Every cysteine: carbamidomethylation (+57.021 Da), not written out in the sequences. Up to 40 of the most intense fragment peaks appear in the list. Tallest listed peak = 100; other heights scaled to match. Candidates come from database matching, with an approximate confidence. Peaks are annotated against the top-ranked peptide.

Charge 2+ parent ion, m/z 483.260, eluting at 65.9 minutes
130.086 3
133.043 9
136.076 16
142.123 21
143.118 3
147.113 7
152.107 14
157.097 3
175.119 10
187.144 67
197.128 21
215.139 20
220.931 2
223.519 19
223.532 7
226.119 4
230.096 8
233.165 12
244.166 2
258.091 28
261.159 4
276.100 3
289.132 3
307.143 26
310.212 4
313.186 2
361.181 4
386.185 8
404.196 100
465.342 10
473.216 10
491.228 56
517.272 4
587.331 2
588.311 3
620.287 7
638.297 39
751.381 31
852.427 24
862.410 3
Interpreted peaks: [(130.086, "y1-NH3"), (133.043, "imm C(cam)"), (147.113, "y1"), (187.144, "a2"), (197.128, "b2-H2O"), (215.139, "b2"), (230.096, "int PC-CO"), (233.165, "int LF-CO"), (258.091, "int PC"), (261.159, "int LF"), (289.132, "y2-H2O"), (307.143, "y2"), (310.212, "b3-H2O"), (386.185, "y3-H2O"), (404.196, "y3"), (473.216, "y4-H2O"), (491.228, "y4"), (620.287, "y5-H2O"), (638.297, "y5"), (751.381, "y6"), (852.427, "y7")]
Suggested sequence: LTLFSPCK (99%)
PTMs: only the fixed ones
Molecular formula: C44H72N10O12S
From protein: 4-(cytidine 5'-diphospho)-2-C-methyl-D-erythritol kinase (KK1_026872, A0A151S916)
Protein's organism: Cajanus cajan
Residues the ladder does not order: none

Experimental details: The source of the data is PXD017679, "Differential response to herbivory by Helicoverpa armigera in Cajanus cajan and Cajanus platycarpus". The origin of the sample is Cajanus cajan. Conditions of this sample: material: leaf. The digesting enzyme was trypsin. MS used: Q Exactive HF.